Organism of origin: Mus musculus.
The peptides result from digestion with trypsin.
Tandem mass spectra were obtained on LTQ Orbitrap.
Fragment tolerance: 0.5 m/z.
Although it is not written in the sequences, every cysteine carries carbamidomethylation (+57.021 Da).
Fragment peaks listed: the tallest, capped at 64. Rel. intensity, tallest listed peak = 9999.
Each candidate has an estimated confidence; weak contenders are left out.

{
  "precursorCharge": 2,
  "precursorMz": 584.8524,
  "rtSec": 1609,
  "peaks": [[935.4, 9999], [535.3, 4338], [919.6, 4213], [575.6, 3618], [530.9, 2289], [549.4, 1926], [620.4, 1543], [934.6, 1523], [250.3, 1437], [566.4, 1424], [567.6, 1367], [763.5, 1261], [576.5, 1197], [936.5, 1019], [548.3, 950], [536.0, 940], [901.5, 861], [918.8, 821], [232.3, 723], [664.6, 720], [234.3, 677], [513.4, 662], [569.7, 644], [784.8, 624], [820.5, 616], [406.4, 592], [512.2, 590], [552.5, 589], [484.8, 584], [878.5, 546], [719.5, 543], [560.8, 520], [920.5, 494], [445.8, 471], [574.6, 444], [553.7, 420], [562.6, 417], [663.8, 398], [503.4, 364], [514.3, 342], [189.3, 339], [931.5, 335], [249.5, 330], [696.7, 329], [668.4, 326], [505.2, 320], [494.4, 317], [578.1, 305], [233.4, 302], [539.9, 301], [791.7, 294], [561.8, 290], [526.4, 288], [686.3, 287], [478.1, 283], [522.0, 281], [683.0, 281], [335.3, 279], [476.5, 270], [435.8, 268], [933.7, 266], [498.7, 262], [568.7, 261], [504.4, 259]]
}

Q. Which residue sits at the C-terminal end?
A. Lysine, written K.

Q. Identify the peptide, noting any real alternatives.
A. VK[Label:13C(6)]GDVDVTVPK[Label:13C(6)]
Conf.: confident, 99%

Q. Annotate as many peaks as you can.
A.
232.3	y2-H2O
234.3	b2
250.3	y2
406.4	b4
535.3	y10++
549.4	y5
575.6	precursor-H2O++
620.4	b6
719.5	b7
763.5	y7
820.5	b8
878.5	y8
901.5	b9-H2O
919.6	b9
920.5	b9 M+1
935.4	y9
936.5	y9 M+1

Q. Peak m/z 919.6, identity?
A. m/z 919.6, ion b9, the first 9 residues (VKGDVDVTV), charge 1+.

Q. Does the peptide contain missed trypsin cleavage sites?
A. Missed cleavages: none.